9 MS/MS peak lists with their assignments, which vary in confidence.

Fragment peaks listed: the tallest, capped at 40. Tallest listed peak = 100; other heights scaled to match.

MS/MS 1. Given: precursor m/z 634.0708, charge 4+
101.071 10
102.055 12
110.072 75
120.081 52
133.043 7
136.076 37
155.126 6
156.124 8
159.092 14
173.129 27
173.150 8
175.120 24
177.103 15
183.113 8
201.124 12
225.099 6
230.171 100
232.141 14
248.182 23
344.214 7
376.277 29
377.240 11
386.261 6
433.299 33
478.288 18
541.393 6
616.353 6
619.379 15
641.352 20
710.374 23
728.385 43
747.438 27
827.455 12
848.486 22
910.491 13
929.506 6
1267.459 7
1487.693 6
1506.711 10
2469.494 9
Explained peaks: [(376.277, "y1 +K(tmt)"), (433.299, "y2 +G"), (619.379, "y3 +W"), (747.438, "y5 +GA"), (848.486, "y6 +T"), (377.240, "b1 +(tmt)-F"), (478.288, "b2 +T"), (641.352, "b3 +Y"), (728.385, "b4 +S"), (827.455, "b5 +V"), (1487.693, "y12-18"), (710.374, "b4-18"), (910.491, "b6-18"), (173.129, "int VT-28"), (183.113, "int VT-18"), (201.124, "int VT"), (225.099, "int SH"), (110.072, "imm. H"), (120.081, "imm. F"), (133.043, "imm. C(cam)"), (136.076, "imm. Y"), (159.092, "imm. W"), (230.171, "intact tag")]
Sequence: (tmt)-FTYSVTVDGC(cam)TSHTGAWGK(tmt) picked at isotope +1, very high, 99%
Share of listed intensity explained: 77% | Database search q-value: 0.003 | Order taken from the database: T6-H13, G15-A16

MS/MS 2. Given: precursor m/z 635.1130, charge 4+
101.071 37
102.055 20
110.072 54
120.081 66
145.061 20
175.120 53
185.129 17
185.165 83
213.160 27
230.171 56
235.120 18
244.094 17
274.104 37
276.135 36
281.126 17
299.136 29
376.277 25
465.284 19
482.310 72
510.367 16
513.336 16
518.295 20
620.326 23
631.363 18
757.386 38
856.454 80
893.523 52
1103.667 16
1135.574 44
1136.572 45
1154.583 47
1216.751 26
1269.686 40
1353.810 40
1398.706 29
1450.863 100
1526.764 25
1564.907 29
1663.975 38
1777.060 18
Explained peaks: [(175.120, "y1 +R"), (518.295, "y4 +LTE"), (1103.667, "y7 +LK(tmt)D"), (1216.751, "y8 +L"), (1353.810, "y9 +H"), (1450.863, "y10 +P"), (1564.907, "y11 +N"), (1663.975, "y12 +V"), (1777.060, "y13 +I"), (213.160, "b2 +VL"), (856.454, "b8-18"), (185.165, "a2"), (145.061, "int SG"), (235.120, "int PH"), (274.104, "int SGE"), (276.135, "int FQ"), (101.071, "imm. Q"), (102.055, "imm. E"), (110.072, "imm. H"), (120.081, "imm. F"), (230.171, "intact tag")]
Sequence: VLSGEFQIVNPHLLK(tmt)DLTER, very high, 99%
Share of listed intensity explained: 60% | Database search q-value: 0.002 | Order taken from the database: V1-L2, S3-Q7, L14-D16, L17-E19

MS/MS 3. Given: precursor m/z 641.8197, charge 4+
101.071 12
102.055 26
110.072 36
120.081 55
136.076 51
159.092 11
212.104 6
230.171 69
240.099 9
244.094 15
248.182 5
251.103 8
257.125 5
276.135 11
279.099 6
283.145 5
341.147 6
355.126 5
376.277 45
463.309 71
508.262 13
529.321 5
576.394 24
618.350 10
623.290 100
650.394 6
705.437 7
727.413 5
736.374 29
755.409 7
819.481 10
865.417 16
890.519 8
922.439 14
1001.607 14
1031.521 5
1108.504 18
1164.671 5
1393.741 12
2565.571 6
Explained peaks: [(376.277, "y1 +K(tmt)"), (463.309, "y2 +S"), (576.394, "y3 +L"), (705.437, "y4 +E"), (819.481, "y5 +N"), (890.519, "y6 +A"), (508.262, "b2 +(tmt)-YD"), (623.290, "b3 +D"), (736.374, "b4 +I"), (865.417, "b5 +E"), (922.439, "b6 +G"), (1108.504, "b8 +AN(deam)"), (244.094, "int NE"), (251.103, "int N(deam)Y-28"), (257.125, "int QQ"), (276.135, "int FQ"), (279.099, "int N(deam)Y"), (101.071, "imm. Q"), (102.055, "imm. E"), (120.081, "imm. F"), (136.076, "imm. Y"), (230.171, "intact tag")]
Sequence: (tmt)-YDDIEGAN(deam)YFQQANELSK(tmt), high, 90%
Share of listed intensity explained: 79% | Order taken from the database: Y1-D2, A7-N8, Y9-Q12

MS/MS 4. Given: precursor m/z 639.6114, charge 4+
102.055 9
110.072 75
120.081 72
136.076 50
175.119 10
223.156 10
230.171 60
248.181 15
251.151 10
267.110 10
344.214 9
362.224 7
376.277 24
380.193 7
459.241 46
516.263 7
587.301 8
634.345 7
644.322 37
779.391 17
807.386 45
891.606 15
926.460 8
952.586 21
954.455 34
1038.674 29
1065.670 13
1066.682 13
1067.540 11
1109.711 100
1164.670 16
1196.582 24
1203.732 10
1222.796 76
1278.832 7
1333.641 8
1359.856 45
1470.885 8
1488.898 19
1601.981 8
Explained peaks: [(376.277, "y1 +K(tmt)"), (891.606, "y4 +K(tmt)GT"), (1038.674, "y5 +F"), (1109.711, "y6 +A"), (1222.796, "y7 +L"), (1359.856, "y8 +H"), (1488.898, "y9 +E"), (1601.981, "y10 +L"), (344.214, "b1 +(tmt)-N"), (459.241, "b2 +N(deam)"), (516.263, "b3 +G"), (587.301, "b4 +A"), (644.322, "b5 +G"), (807.386, "b6 +Y"), (954.455, "b7 +F"), (1067.540, "b8 +L"), (1196.582, "b9 +E"), (1333.641, "b10 +H"), (1470.885, "y9-18"), (779.391, "a6"), (926.460, "a7"), (223.156, "int HL-28"), (251.151, "int HL"), (267.110, "int EH"), (380.193, "int LEH"), (102.055, "imm. E"), (110.072, "imm. H"), (120.081, "imm. F"), (136.076, "imm. Y"), (230.171, "intact tag")]
Sequence: (tmt)-NN(deam)GAGYFLEHLAFK(tmt)GTK(tmt), very high, 99%
Share of listed intensity explained: 88% | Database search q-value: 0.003 | Order taken from the database: K14-T16

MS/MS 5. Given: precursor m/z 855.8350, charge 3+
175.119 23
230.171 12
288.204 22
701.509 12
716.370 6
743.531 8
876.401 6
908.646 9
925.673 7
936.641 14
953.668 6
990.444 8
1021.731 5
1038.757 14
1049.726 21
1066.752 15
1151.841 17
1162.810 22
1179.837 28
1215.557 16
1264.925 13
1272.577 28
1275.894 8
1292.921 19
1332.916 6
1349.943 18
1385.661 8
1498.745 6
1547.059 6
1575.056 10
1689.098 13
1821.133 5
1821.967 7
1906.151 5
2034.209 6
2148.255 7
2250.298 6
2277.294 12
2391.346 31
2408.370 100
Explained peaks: [(175.119, "y1 +R"), (288.204, "y2 +L"), (716.370, "y6"), (876.401, "y7 +C(cam)"), (990.444, "y8 +N"), (1215.557, "y10 +PQ"), (1272.577, "y11 +G"), (1385.661, "y12 +I"), (1498.745, "y13 +L"), (1821.967, "y16 +PII"), (743.531, "b2 +(tmt)-K(tmt)R"), (953.668, "b4 +PI"), (1066.752, "b5 +I"), (1179.837, "b6 +L"), (1292.921, "b7 +I"), (1349.943, "b8 +G"), (1575.056, "b10 +PQ"), (1689.098, "b11 +N"), (1906.151, "b13 +C(cam)G"), (2034.209, "b14 +Q"), (2148.255, "b15 +N"), (2277.294, "b16 +E"), (936.641, "b4-17"), (1049.726, "b5-17"), (1162.810, "b6-17"), (1275.894, "b7-17"), (1332.916, "b8-17"), (925.673, "a4"), (1038.757, "a5"), (1151.841, "a6"), (1264.925, "a7"), (1547.059, "a10"), (230.171, "intact tag")]
Sequence: (tmt)-K(tmt)RPIILIGPQNC(cam)GQNELR picked at isotope +1, very high, 99%
Share of listed intensity explained: 71% | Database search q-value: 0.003 | Order taken from the database: K1-R2, P3-I4, P9-Q10

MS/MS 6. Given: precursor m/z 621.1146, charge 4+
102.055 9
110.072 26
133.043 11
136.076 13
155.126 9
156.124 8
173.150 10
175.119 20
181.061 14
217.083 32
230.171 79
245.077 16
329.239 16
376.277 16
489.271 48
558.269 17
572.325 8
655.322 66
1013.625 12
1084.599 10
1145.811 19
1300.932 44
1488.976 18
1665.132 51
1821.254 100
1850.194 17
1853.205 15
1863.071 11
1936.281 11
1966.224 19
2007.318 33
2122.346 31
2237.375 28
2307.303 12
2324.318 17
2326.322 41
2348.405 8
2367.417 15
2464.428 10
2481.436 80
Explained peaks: [(376.277, "y1 +K(tmt)"), (1300.932, "y5"), (1821.254, "y7 +YK(tmt)"), (1936.281, "y8 +D"), (2007.318, "y9 +A"), (2122.346, "y10 +D"), (2237.375, "y11 +D"), (245.077, "b2 +DE"), (2348.405, "y12-18"), (217.083, "a2"), (2481.436, "p"), (102.055, "imm. E"), (136.076, "imm. Y"), (230.171, "intact tag")]
Sequence: DEDDADYK(tmt)PK(tmt)K(tmt)IK(tmt), very high, 99%
Share of listed intensity explained: 49% | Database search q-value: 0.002 | Order taken from the database: D1-E2, Y7-K8, P9-I12

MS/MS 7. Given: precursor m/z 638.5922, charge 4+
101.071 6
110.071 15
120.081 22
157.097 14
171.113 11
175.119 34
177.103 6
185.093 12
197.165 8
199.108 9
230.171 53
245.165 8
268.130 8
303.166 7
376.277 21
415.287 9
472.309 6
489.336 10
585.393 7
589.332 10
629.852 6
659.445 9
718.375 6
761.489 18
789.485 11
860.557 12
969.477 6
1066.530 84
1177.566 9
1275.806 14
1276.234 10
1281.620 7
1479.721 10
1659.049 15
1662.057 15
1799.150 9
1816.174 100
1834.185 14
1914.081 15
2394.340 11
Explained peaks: [(175.119, "y1 +R"), (589.332, "y5"), (718.375, "y6 +E"), (969.477, "y9 +GGH"), (1066.530, "y10 +P"), (1281.620, "y12 +SQ"), (1479.721, "y14 +PT"), (171.113, "b2 +GL"), (585.393, "b4 +GK(tmt)"), (789.485, "b6 +GF"), (1177.566, "y11-17"), (761.489, "a6"), (472.309, "int GK(tmt)G"), (101.071, "imm. Q"), (110.071, "imm. H"), (120.081, "imm. F"), (230.171, "intact tag")]
Sequence: GLGK(tmt)GFVPSPTSQPGGHESLVDR, high, 90%
Share of listed intensity explained: 48% | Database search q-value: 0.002 | Order taken from the database: G1-L2, G3-K4, G5-F6, V7-S9, P10-T11, S12-Q13, G15-H17, S19-D22

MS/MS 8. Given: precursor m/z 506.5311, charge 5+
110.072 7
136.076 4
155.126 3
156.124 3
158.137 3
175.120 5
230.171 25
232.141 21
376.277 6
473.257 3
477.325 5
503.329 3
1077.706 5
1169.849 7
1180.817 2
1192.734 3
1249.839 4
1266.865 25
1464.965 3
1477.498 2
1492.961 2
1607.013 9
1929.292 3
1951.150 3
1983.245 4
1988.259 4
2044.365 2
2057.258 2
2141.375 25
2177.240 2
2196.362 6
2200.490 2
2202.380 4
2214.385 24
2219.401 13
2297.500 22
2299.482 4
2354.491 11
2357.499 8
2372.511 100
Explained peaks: none made
Sequence: none found

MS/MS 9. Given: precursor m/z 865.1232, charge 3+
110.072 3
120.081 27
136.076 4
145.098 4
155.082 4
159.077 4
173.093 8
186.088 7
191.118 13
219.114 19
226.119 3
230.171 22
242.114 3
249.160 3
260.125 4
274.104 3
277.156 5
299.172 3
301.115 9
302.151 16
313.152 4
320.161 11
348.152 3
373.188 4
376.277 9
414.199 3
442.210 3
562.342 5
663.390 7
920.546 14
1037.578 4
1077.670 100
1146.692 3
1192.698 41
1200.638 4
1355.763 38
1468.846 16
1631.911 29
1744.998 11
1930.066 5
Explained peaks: [(376.277, "y1 +K(tmt)"), (562.342, "y3 +GE"), (663.390, "y4 +T"), (1077.670, "y6 +GK(tmt)"), (1192.698, "y7 +D"), (1355.763, "y8 +Y"), (1468.846, "y9 +I"), (1631.911, "y10 +Y"), (1744.998, "y11 +I"), (1930.066, "y13 +GQ"), (219.114, "b2 +FA"), (320.161, "b3 +T"), (302.151, "b3-18"), (373.188, "b4-18"), (191.118, "a2"), (145.098, "int AT-28"), (155.082, "int AT-18"), (159.077, "int AS"), (173.093, "int AT"), (186.088, "int GQ"), (242.114, "int TAS-18"), (249.160, "int IY-28"), (260.125, "int TAS"), (274.104, "int SAD"), (277.156, "int IY"), (299.172, "int GQI"), (301.115, "int DGQ"), (414.199, "int DGQI"), (120.081, "imm. F"), (136.076, "imm. Y"), (230.171, "intact tag")]
Sequence: FATASADGQIYIYDGK(tmt)TGEK(tmt), very high, 99%
Share of listed intensity explained: 91% | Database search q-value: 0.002 | Order taken from the database: F1-A2, A4-D7, G8-Q9, G15-K16, G18-E19

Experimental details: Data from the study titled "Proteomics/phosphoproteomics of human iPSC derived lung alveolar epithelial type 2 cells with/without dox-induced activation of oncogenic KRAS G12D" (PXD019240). Material from Homo sapiens was analysed. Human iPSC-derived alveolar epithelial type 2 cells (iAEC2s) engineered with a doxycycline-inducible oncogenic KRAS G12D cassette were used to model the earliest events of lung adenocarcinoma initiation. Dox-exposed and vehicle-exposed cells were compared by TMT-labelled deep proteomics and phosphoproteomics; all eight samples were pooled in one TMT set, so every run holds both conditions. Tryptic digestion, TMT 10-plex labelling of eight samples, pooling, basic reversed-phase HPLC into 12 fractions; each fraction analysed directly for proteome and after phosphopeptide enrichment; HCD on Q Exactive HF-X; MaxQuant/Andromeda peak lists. The sample was digested using trypsin. Data acquired on Q Exactive HF-X. Note that fragments of known charge are reported as if singly charged.